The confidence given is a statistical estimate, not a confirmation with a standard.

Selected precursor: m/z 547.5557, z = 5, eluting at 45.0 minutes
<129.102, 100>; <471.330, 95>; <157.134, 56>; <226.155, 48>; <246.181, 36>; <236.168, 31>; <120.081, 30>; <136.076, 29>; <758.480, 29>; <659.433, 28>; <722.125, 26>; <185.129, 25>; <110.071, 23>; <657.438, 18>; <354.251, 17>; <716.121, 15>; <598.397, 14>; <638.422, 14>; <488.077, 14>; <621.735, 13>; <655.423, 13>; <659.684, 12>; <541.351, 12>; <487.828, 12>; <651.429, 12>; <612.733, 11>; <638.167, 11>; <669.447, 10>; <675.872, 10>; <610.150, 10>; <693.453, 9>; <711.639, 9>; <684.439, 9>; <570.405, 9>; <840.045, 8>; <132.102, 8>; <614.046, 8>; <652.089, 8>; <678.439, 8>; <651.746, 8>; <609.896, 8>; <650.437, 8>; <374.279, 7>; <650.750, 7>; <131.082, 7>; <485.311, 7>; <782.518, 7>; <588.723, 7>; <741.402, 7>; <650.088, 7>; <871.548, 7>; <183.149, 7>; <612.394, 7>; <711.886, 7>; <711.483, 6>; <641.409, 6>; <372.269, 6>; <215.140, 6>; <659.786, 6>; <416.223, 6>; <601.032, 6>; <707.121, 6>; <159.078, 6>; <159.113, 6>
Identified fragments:
* 246.181 = y2 +KV
* 374.279 = y3 +K
* 471.330 = y4 +P
* 236.168 = y4++
* 570.405 = y5 +V
* 657.438 = y6 +S
* 758.480 = y7 +T
* 871.548 = y8 +I
* 541.351 = y10++ +PI
* 651.429 = y17+++
* 185.129 = b2 +AL
* 782.518 = b7
* 621.735 = b16+++
* 659.433 = b17+++ +I
* 722.125 = b19+++ +TS
* 157.134 = a2
* 215.140 = internal IT
* 226.155 = internal PK
* 354.251 = internal PKK
* 485.311 = internal IKDK
* 120.081 = Imm-F
Suggested sequence: ALIKDKILFKTRPKPIITSVPKKV
Match probability: 0.90
Chemical formula: C130H229N33O30; Calculated mass: 2732.7408 Da; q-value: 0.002; Protein: Chromosome transmission fidelity protein 8 homolog (CHTF8, P0CG13); Residues: 98-121; Species: Homo sapiens; Stretches of unproven order: A1-L2, I3-I7, L8-K14, P15-I16, K23-V24

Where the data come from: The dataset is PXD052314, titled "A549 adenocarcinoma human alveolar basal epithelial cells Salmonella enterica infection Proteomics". Organisms in this study: Escherichia coli and Homo sapiens. There was no protease digestion in this experiment. Fragment spectra were generated by HCD and measured on Orbitrap Exploris 480.